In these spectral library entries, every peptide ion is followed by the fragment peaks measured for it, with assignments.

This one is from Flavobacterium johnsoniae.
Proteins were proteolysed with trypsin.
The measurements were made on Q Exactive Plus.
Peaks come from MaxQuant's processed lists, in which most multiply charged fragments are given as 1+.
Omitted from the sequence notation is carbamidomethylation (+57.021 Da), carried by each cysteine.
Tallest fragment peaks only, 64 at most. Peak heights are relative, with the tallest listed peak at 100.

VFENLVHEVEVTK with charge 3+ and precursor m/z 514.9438
110.07	26	Imm-H
120.08	100	Imm-F
123.87	6	?
129.10	46	y1-H2O
130.09	19	y1-NH3
136.08	11	?
138.02	7	?
138.03	5	?
143.12	16	?
147.11	26	y1
150.01	6	?
171.49	6	?
184.98	6	?
195.09	12	?
219.15	65	a2
224.61	6	?
224.63	6	?
228.14	6	?
244.09	11	internal EN
247.14	19	b2
248.16	22	y2
277.12	12	internal FE
284.17	7	?
293.69	7	?
341.19	23	?
357.18	7	internal ENL
367.41	7	?
438.32	7	?
454.28	35	?
469.24	8	?
527.80	11	?
575.34	7	y5
594.28	18	?
618.67	7	?
640.33	10	y11-NH3++
648.85	7	y11++
649.34	21	?
704.38	8	y6
841.44	70	y7
940.52	20	y8
1443.74	45	y12
P(correct): 99%

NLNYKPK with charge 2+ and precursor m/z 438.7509
70.44	14	?
84.08	17	Imm-K-NH3
86.10	44	Imm-L/I
87.06	21	a1
88.04	36	?
98.66	3	?
125.55	3	?
129.10	43	y1-H2O
130.09	3	y1-NH3
136.08	9	Imm-Y
147.11	8	y1
155.12	10	?
171.08	15	?
178.05	5	?
183.11	17	?
199.95	3	?
200.14	100	a2
211.11	9	b2-NH3
224.16	3	?
226.15	7	y2-H2O
228.13	20	b2
244.17	36	y2
250.12	14	internal NY-CO
278.11	14	internal NY
292.17	6	internal YK
332.82	3	?
344.93	5	?
365.64	3	?
371.21	4	?
372.26	9	y3
381.73	7	y6++
386.22	10	?
386.72	16	?
406.21	8	internal NYK
535.32	15	y4
601.37	7	?
632.34	5	y5-NH3
649.37	49	y5
762.44	5	?
772.43	25	?
P(correct): 99%

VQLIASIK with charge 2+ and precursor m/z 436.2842
70.07	7	?
70.51	3	?
72.08	100	Imm-V
84.04	6	Imm-Q-NH3
84.08	13	Imm-K-NH3
86.10	51	Imm-L/I
87.03	2	?
87.06	6	?
88.04	2	?
89.93	2	?
92.02	5	?
98.98	17	?
100.11	66	?
101.07	6	Imm-Q
117.10	21	?
120.08	8	?
129.10	21	y1-H2O
130.09	5	y1-NH3
136.08	9	?
141.07	3	internal AS-H2O
143.12	5	?
147.11	17	y1
159.08	5	internal AS
160.04	2	?
173.13	6	?
187.14	6	?
194.08	3	?
197.13	2	?
199.07	6	?
200.14	6	a2
210.02	6	?
210.95	5	?
211.11	12	b2-NH3
212.95	3	?
218.15	10	?
227.18	6	internal LI
228.13	28	b2
254.15	4	?
255.15	5	?
260.20	4	y2
275.21	2	?
294.18	4	?
295.10	2	?
313.11	10	?
332.19	15	?
338.20	2	?
347.23	8	y3
367.23	13	?
372.31	2	?
385.24	5	internal LIAS
418.03	2	?
418.26	16	y4
445.28	12	?
494.26	2	?
531.35	9	y5
644.43	43	y6
672.40	3	?
691.80	3	?
743.44	46	?
754.48	16	y7-H2O
755.46	11	y7-NH3
772.49	3	y7
773.48	2	?
807.06	2	?
P(correct): 99%